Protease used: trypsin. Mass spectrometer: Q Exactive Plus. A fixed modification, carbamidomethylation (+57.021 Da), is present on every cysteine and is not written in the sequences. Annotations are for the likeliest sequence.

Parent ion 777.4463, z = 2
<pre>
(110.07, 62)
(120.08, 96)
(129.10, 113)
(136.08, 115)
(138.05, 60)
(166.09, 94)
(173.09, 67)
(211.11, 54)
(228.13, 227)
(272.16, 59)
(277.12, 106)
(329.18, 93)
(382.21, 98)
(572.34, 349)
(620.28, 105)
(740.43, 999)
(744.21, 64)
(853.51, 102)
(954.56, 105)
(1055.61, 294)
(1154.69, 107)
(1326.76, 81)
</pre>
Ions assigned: y5+ 572.34, y7+ 740.43, y8+ 853.51, y9+ 954.56, y10+ 1055.61, y13+ 1326.76, b2+ 228.13, b3+ 329.18, y1-H2O+ 129.10, b2-NH3+ 211.11, b4-H2O+ 382.21, int(TA) 173.09, int(TAV) 272.16
Candidates:
#1 VQTAVTTIPAPTNLK, 99%
Monoisotopic mass: 1552.8825 Da
Precursor mass error: -2.8 ppm
Share of listed intensity explained: 77%
Bonds covered: 7 of 14
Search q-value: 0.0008
Order not fixed by the main ion series: V1-Q2, A4-V5, P9-A10, P11-K15